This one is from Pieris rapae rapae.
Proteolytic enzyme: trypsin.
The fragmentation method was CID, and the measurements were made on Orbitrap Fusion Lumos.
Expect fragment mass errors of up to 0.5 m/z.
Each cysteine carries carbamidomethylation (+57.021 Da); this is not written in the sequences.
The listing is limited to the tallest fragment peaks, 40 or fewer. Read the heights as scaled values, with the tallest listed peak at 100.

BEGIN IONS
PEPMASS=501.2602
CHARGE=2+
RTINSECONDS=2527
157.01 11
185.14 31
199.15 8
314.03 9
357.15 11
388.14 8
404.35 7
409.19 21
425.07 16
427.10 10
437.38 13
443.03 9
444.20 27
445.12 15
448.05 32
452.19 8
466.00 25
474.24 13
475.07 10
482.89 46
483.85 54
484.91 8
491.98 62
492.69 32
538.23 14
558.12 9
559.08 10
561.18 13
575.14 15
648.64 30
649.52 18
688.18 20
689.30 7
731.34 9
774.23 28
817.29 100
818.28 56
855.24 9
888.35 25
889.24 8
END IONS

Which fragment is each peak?
y3 at 357.15, y4 at 444.20, y6 at 688.18, y7 at 817.29, y7(2+) at 409.19, y8 at 888.35, b2 at 185.14, b3 at 314.03, b4 at 443.03, b5 at 558.12, b8 at 855.24, b4-H2O at 425.07, a2 at 157.01, p-H2O(2+) at 491.98, y6+i at 689.30, y7+i at 818.28, y8+i at 889.24

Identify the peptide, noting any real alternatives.
#1 LAEEDSPIK	99%

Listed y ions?
y3, y4, y6, y7 and y8.

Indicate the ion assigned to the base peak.
The peak at m/z 817.29 is assigned to y7, which represents the last 7 residues (EEDSPIK), charge 1+.

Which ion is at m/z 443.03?
You are looking at b4 at m/z 443.03, which corresponds to the first 4 residues (LAEE), charge 1+.

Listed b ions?
b2, b3, b4, b5 and b8.